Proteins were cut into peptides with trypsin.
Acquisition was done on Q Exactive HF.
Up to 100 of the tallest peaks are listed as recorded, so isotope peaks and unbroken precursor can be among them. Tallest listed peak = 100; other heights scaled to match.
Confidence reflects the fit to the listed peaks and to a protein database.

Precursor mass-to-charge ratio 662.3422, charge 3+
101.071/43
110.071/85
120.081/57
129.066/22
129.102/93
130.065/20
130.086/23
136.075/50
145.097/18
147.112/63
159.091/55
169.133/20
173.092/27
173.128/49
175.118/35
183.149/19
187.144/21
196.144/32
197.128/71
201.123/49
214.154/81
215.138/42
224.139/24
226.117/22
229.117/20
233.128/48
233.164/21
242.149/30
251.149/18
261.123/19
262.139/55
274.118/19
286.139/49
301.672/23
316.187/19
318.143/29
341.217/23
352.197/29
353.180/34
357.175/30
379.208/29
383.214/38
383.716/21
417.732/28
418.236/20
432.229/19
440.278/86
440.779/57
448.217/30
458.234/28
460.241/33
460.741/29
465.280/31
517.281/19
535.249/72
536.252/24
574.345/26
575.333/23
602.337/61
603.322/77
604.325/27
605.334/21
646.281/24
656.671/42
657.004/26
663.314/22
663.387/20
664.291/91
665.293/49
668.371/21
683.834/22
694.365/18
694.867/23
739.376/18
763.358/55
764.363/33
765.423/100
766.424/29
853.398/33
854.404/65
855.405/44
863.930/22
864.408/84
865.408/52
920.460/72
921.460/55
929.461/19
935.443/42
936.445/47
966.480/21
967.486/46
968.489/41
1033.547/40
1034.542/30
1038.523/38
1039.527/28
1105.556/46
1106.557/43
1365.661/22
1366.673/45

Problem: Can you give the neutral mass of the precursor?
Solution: 1984.005 Da, which is the difference m/z − 1.00728 multiplied by 3.

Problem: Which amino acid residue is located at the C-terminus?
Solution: It is lysine (K).

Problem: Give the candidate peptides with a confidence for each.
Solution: QIQLHPYGLATVESWDK (confidence 0.99)

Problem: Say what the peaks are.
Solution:
101.071,a1
110.071,immonium H
129.102,y1-H2O
130.086,y1-NH3
136.075,immonium Y
145.097,int AT-CO
147.112,y1
159.091,immonium W
173.092,int AT
173.128,int TV-CO
201.123,int TV
214.154,a2
224.139,b2-H2O
229.117,int VE
233.128,int PY-CO
242.149,b2
251.149,int LH
261.123,int PY
262.139,y2
274.118,int SW
301.672,b5-H2O++
318.143,int PYG
352.197,b3-H2O
353.180,b3-NH3
379.208,int QLH
448.217,y3
460.241,b8-H2O++
460.741,b8-H2O++ isotope
465.280,b4-H2O
535.249,y4
536.252,y4 isotope
602.337,b5-H2O
603.322,b5-NH3
604.325,b5-NH3 isotope
646.281,y5-H2O
656.671,precursor-NH3+++
657.004,precursor-NH3+++ isotope
664.291,y5
665.293,y5 isotope
763.358,y6
764.363,y6 isotope
863.930,y15-NH3++
864.408,y7
865.408,y7 isotope
920.460,b8-NH3
921.460,b8-NH3 isotope
935.443,y8
936.445,y8 isotope
1033.547,b9-NH3
1034.542,b9-NH3 isotope
1105.556,y10
1106.557,y10 isotope
1365.661,y12

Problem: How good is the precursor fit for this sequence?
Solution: By calculation the m/z is 662.3424, which means an error of -0.3 ppm.

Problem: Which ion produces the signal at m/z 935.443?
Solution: mz=935.443; ion=y8; description=the last 8 residues (ATVESWDK), charge 1+

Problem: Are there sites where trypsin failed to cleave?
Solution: Missed sites: 0.